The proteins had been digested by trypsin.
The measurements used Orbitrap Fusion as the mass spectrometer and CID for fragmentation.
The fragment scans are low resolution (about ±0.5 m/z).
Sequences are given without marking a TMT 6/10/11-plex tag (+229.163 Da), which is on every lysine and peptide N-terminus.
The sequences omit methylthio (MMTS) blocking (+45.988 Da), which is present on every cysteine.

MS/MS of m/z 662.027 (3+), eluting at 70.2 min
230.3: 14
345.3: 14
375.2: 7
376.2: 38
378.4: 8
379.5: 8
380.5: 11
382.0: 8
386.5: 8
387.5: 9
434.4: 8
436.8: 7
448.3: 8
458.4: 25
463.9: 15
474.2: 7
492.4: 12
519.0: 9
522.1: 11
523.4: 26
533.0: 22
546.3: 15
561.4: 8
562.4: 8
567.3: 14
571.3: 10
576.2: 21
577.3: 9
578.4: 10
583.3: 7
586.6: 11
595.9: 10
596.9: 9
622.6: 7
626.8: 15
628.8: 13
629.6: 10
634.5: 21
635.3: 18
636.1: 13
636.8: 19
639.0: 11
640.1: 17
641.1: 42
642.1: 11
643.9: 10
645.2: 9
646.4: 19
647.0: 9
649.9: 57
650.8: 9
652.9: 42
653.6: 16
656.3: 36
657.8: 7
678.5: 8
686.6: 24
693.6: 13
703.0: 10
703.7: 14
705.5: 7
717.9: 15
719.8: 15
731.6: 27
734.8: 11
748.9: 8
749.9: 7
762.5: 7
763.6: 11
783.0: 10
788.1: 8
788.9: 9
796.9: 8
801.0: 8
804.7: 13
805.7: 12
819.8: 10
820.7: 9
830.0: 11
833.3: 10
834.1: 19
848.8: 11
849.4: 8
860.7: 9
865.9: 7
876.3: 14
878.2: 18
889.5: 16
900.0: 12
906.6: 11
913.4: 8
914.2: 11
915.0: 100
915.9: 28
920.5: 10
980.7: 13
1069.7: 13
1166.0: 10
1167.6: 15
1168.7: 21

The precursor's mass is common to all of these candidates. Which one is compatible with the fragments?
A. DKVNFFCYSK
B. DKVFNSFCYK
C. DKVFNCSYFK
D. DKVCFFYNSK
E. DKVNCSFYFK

E
The b and y ion matches total 10 for A, 7 for B, 12 for C, 8 for D and 17 for E.

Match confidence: secure, 99%
Ion assignments:
* 345.3 = b1
* 376.2 = y1
* 458.4 = b4²⁺
* 523.4 = y2
* 533.0 = b5²⁺
* 641.1 = b7-H2O²⁺
* 649.9 = b7²⁺
* 656.3 = precursor-H2O³⁺
* 686.6 = y3
* 731.6 = b8²⁺
* 920.5 = y5
* 1069.7 = y6